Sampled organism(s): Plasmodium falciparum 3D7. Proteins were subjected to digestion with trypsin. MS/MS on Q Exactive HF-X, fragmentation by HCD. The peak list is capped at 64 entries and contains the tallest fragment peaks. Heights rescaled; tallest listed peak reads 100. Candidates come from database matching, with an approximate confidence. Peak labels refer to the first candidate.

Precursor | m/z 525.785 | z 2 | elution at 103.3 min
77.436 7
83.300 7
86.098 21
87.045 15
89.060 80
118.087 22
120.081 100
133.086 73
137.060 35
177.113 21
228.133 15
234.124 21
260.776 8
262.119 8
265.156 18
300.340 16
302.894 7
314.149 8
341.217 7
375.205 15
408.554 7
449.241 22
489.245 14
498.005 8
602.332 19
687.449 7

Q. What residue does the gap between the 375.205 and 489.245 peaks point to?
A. A difference of 114.040 is observed; it matches asparagine (N), residue mass 114.043.

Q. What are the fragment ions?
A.
* 118.087 = y1+ +V
* 265.156 = y2+ +F
* 449.241 = y4+ +PS
* 262.119 = b2+ +NF
* 375.205 = b3+ +L
* 489.245 = b4+ +N
* 602.332 = b5+ +I
* 234.124 = a2+
* 228.133 = internal-LN
* 341.217 = internal-LNI
* 86.098 = imm L/I
* 120.081 = imm F

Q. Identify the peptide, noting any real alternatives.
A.
  NFLNIPSFV (prob. 99%)

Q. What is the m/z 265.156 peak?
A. The ion at m/z 265.156 is y2+, corresponding to the last 2 residues (FV), charge 1+.

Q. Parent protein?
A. Nucleolar protein Nop52, putative (PF3D7_0931100, Q8I2K4), residues 817 to 825.